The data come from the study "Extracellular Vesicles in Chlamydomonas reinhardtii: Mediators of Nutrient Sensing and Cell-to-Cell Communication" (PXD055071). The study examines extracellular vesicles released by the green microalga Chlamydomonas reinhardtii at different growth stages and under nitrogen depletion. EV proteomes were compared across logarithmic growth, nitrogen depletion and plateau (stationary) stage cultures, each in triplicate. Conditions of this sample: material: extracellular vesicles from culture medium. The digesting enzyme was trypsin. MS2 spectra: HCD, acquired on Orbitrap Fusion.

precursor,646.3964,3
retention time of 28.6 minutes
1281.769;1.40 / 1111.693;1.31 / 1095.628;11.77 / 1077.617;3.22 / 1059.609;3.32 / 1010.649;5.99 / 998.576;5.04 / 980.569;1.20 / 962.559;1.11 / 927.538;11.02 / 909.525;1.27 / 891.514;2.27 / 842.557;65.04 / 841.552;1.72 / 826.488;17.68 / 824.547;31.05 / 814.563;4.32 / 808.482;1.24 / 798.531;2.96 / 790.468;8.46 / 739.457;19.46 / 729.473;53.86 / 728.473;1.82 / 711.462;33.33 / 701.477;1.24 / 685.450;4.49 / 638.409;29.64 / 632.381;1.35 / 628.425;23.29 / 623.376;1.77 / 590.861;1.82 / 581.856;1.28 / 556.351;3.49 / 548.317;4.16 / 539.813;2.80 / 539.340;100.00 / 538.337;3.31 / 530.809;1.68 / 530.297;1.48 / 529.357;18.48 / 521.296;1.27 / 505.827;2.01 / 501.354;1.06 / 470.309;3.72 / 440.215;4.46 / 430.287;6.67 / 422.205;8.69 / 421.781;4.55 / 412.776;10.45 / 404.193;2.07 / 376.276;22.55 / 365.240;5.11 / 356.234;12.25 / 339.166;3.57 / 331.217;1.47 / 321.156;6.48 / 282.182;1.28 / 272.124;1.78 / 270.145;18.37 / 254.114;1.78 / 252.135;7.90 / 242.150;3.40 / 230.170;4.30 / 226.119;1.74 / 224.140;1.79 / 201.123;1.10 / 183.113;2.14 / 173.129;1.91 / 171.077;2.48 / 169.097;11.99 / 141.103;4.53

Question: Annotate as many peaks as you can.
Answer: 376.276 y1 | 539.340 y2 | 638.409 y3 | 739.457 y4 | 826.488 y5 | 927.538 y6 | 998.576 y7 | 1095.628 y8 | 548.317 y8 2+ | 331.217 b1 | 430.287 b2 | 529.357 b3 | 628.425 b4 | 729.473 b5 | 842.557 b6 | 1010.649 b8 | 1111.693 b9 | 808.482 y5-H2O | 909.525 y6-H2O | 980.569 y7-H2O | 1077.617 y8-H2O | 711.462 b5-H2O | 824.547 b6-H2O | 1281.769 b11-H2O | 701.477 a5 | 814.563 a6 | 141.103 PA-CO internal | 169.097 PA internal | 173.129 VT-CO internal | 183.113 VT-H2O internal | 201.123 VT internal | 252.135 PAT-H2O internal | 270.145 PAT internal | 282.182 LPA internal | 230.170 intact tag

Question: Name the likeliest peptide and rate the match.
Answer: (tmt)-TVVVTLPATSTVYK(tmt) (0.99)

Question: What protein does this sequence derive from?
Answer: Uncharacterized protein (CHLRE_18g750047v5, A0A2K3CNK7), residues 2076 to 2089.

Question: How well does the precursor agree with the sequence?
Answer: From the calculated m/z, 646.3956, an error of +1.2 ppm follows.